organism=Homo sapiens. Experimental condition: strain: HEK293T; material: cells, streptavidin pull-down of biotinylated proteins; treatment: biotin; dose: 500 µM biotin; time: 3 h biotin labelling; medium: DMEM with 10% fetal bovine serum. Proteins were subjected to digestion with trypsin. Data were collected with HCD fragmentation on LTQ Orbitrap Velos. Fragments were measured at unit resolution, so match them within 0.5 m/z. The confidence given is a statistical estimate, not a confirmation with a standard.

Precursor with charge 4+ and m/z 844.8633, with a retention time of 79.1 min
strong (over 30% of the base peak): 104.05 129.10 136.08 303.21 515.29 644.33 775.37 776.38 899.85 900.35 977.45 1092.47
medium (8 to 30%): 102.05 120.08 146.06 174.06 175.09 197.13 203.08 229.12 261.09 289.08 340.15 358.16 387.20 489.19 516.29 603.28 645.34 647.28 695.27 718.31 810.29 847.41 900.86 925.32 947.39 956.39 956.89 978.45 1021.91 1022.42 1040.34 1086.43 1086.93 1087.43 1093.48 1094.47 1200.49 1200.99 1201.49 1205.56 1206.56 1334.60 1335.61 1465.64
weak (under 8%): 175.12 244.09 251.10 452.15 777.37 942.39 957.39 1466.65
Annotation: 261.09 -> y(2) +NK; 358.16 -> y(3) +P; 810.29 -> y(7); 899.85 -> y(16)++; 1021.91 -> y(18)++ +ED; 1086.43 -> y(19)++ +E; 1465.64 -> b(26)++; 977.45 -> b(26)+++; 129.10 -> y(1)-H2O; 244.09 -> y(2)-NH3; 340.15 -> y(3)-H2O; 942.39 -> b(9)-H2O; 603.28 -> a(6); 136.08 -> immonium Y
Peptide call: KEGSNDELSENEEDLEEKSESEGSDYSPNK at M+2
Reliability: more likely than not, 80%
Next best: KEGSNDELSEN(deam)EEDLEEKSESEGSDYSPNK at M+1 (less likely, 10%)
A deamidated peptide is hard to tell from a heavier isotope of the unmodified one.
Source protein: Chromodomain-helicase-DNA-binding protein 5 (CHD5, Q8TDI0) | Precursor neutral mass: 3375.424 Da (M+2 peak)